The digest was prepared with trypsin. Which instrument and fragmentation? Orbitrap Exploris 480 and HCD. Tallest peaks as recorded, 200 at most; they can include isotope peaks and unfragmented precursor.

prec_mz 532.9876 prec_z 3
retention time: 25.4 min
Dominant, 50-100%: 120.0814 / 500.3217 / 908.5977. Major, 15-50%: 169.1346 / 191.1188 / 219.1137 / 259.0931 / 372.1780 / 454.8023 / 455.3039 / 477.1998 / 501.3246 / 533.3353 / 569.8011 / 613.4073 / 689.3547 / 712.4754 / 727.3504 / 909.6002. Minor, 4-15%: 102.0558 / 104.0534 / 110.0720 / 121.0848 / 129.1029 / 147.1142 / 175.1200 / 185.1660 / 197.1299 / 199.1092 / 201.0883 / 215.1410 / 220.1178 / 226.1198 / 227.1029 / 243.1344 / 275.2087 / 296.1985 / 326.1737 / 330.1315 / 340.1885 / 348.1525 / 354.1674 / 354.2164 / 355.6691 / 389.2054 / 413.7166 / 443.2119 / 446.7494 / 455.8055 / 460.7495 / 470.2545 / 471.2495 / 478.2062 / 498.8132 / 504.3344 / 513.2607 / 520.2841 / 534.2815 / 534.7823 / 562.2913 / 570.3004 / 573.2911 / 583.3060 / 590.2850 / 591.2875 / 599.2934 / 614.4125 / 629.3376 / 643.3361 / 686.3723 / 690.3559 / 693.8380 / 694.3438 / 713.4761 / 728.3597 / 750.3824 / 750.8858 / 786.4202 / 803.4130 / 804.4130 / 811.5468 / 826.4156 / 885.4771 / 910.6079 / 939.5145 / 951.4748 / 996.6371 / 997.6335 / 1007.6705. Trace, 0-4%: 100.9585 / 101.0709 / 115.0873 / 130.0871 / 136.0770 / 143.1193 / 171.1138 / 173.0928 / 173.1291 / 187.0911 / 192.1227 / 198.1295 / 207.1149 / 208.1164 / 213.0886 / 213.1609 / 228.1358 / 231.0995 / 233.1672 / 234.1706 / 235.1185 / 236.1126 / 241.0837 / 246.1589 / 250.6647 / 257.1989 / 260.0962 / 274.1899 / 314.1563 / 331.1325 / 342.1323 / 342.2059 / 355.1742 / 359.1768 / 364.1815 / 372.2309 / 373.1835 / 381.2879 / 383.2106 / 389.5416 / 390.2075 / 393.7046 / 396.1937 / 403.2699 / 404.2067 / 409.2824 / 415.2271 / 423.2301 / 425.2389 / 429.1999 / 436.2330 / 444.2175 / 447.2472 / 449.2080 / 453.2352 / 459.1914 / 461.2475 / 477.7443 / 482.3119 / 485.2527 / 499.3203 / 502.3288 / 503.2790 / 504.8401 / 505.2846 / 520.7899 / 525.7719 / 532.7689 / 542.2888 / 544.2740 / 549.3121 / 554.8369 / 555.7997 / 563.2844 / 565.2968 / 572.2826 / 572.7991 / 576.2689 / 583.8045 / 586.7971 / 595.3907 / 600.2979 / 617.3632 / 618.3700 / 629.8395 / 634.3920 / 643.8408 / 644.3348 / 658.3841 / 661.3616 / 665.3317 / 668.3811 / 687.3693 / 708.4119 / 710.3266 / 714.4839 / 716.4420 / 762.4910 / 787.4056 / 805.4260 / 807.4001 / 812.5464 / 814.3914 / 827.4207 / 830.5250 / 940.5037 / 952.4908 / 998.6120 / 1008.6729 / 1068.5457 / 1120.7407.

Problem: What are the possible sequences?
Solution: FAEEIVPVVIPQKK
Match probability: 99%
Not ruled out: nothing close

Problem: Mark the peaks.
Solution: 147.1142 y1, 275.2087 y2, 403.2699 y3, 500.3217 y4, 250.6647 y4^2, 613.4073 y5, 712.4754 y6, 811.5468 y7, 908.5977 y8, 454.8023 y8^2, 1007.6705 y9, 504.3344 y9^2, 1120.7407 y10, 219.1137 b2, 477.1998 b4, 590.2850 b5, 689.3547 b6, 885.4771 b8, 129.1029 y1-H2O, 130.0871 y1-NH3, 257.1989 y2-H2O, 482.3119 y4-H2O, 716.4420 y13-H2O^2, 459.1914 b4-H2O, 191.1188 a2, 449.2080 a4, 562.2913 a5, 661.3616 a6, 169.1346 int VP-CO, 173.0928 int AE-CO, 185.1660 int IV-CO, 197.1299 int VP, 201.0883 int AE, 213.1609 int IV, 215.1410 int EI-CO, 226.1198 int PQ, 231.0995 int EE-CO, 241.0837 int EE-H2O, 243.1344 int EI, 259.0931 int EE, 296.1985 int VPV, 330.1315 int AEE, 342.2059 int EIV, 354.1674 int EEI-H2O, 354.2164 int PQK, 372.1780 int EEI, 409.2824 int IVPV, 471.2495 int EEIV, 634.3920 int PVVIPQ, 101.0709 imm. Q, 102.0558 imm. E, 120.0814 imm. F, 121.0848 imm. F+i, 192.1227 a2+i, 220.1178 b2+i, 260.0962 int EE+i, 331.1325 int AEE+i, 355.1742 int EEI-H2O+i, 373.1835 int EEI+i, 455.3039 y8^2+i, 455.8055 y8^2+2i, 478.2062 b4+i, 501.3246 y4+i, 502.3288 y4+2i, 504.8401 y9^2+i, 591.2875 b5+i, 614.4125 y5+i, 690.3559 b6+i, 713.4761 y6+i, 714.4839 y6+2i, 812.5464 y7+i, 909.6002 y8+i, 910.6079 y8+2i, 1008.6729 y9+i
Probable co-eluting peptide: IGAGHLHPHFAFVDPELVQESHAR [z=5] - 171.1138 b2, 175.1200 y1, 246.1589 y2, 436.2330 b5, 599.2934 y5, 686.3723 b7, 727.3504 y6, 826.4156 y7, 1068.5457 y9